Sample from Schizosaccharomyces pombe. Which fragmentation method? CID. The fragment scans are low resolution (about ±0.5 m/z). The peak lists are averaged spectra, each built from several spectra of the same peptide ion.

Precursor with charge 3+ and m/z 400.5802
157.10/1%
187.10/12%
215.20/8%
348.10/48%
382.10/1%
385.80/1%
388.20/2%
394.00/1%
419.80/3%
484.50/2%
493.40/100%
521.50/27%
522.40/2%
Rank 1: TLFTRPIPVR (fairly high, 90%)
Chemical formula: C56H94N16O13
Matched intensity: 59%
Cleavages seen: 2 of 9
Protein: Probable proteasome subunit alpha type-6 (SPAC6G10.04c, O14250)
Position in protein: 97-106
Order not shown by the fragments: T1-L2, T4-R10
Explained peaks: 493.40 is y8^2+, 187.10 is a2, 215.20 is b2, 419.80 is y7^2+